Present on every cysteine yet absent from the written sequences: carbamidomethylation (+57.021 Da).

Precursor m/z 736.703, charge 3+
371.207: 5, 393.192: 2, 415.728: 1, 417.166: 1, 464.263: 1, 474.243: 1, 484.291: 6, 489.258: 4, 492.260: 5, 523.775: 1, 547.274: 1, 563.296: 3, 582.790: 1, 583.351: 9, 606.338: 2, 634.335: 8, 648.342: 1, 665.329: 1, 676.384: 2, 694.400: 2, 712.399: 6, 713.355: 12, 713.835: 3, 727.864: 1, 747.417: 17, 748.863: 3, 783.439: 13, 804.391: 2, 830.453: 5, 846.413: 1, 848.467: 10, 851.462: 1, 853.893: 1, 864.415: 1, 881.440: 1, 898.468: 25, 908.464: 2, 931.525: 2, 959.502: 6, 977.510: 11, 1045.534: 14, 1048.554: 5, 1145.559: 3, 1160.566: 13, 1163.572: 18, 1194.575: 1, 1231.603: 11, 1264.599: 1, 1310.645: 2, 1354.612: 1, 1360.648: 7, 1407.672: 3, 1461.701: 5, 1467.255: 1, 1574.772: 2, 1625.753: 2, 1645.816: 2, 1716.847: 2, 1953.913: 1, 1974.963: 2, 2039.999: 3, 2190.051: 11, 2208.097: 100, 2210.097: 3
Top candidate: APSHVAALTEADFDAEVIHSK (confident, 99%)
Mods: none; Theoretical neutral mass: 2207.0859 Da; Observed mass: 2207.087 Da; Residues the ladder does not order: A1-P2, S3-H4, S20-K21
Annotated peaks:
2208.097: p+
898.468: y8+
1163.572: b12+
747.417: b8+
1045.534: y9+
1160.566: y10+
783.439: y7+
1231.603: y11+
977.510: b10+
848.467: b9+
634.335: b7+
1360.648: y12+
959.502: b10-H2O+
712.399: y6+
484.291: y4+
1048.554: b11+
830.453: b9-H2O+
492.260: b5+
371.207: y3+
1461.701: y13+
489.258: b10++
563.296: b6+
2039.999: y19+
1145.559: b12-H2O+
748.863: b15++
1407.672: b14-H2O+
1716.847: y16+
1310.645: b13+
1645.816: y15+
1974.963: b19+
694.400: y6-H2O+
1625.753: b16+
908.464: y17++
1574.772: y14+
606.338: a7+
393.192: b4+
881.440: y8-NH3+
415.728: b9-H2O++
417.166: int TEAD
464.263: a5+
474.243: b5-H2O+

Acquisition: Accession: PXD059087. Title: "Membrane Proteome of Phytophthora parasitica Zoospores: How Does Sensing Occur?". Taxonomy: Phytophthora nicotianae. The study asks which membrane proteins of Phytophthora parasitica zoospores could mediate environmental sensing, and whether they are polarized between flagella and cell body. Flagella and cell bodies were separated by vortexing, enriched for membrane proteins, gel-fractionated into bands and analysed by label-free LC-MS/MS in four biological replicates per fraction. The protein sample was treated with trypsin for digestion. The spectra were recorded on timsTOF Pro.